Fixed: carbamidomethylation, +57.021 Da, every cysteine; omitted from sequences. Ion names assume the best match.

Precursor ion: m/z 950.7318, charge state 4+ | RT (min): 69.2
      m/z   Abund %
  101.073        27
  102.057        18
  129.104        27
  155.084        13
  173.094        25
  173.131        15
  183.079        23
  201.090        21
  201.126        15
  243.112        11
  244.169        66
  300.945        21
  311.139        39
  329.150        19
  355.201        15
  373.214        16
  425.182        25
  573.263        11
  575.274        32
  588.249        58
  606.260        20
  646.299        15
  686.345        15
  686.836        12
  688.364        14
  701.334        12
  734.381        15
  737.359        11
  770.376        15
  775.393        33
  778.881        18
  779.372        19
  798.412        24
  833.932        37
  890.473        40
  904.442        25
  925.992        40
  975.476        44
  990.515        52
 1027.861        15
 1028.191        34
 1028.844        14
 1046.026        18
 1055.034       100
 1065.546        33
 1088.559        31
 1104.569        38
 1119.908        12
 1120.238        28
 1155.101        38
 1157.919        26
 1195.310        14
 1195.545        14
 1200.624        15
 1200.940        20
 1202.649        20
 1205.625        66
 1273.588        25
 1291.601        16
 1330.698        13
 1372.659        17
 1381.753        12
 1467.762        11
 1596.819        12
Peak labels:
101.07	Imm-Q
102.06	a1
129.10	y1-H2O
173.09	a2
173.13	internal VT-CO
183.08	b2-H2O
201.09	b2
201.13	internal VT
243.11	internal QN
244.17	y2
311.14	b3-H2O
329.15	b3
355.20	y3-H2O
373.21	y3
425.18	b4-H2O
573.26	b10-NH3²⁺
575.27	y5
588.25	b5-H2O
606.26	b5
646.30	b11²⁺
686.84	b12-H2O²⁺
688.36	y6
701.33	b6-H2O
734.38	y13²⁺
737.36	b13-H2O²⁺
775.39	y7
798.41	y15²⁺
833.93	y16²⁺
890.47	y17²⁺
904.44	y8
925.99	y18²⁺
975.48	y9
990.52	y19²⁺
1027.86	y29³⁺
1028.19	y29³⁺ iso1
1046.03	y20-H2O²⁺
1055.03	y20²⁺
1065.55	y30³⁺
1088.56	y10
1104.57	y21²⁺
1119.91	y31³⁺
1120.24	y31³⁺ iso1
1155.10	y22²⁺
1157.92	y32³⁺
1205.63	y23²⁺
1273.59	b11-H2O
1291.60	b11
1330.70	y12
1372.66	b12-H2O
1467.76	y13
Best hit: EAQNYLDAEKEVTTVEEALAGAHEILAESISDEPK
P(correct): 0.99
Modified residues: none
Formula: C163H259N41O63
Mass error: +17.3 ppm
Share of listed intensity explained: 86%
Bond coverage: 25 of 34
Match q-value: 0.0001
Source protein: Tex family protein (RAK27_02240, A0AAW9K2F2)
Taxon: Carnobacterium maltaromaticum
Residues the ladder does not order: E1-A2, D7-E11, G21-A22, E24-I25, S31-D32, P34-K35

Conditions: The sample: material: bacterial cells; medium: meat simulation medium; time: exponential growth phase. Digestion protease: trypsin. Instrument = Q Exactive HF-X; fragmentation = HCD.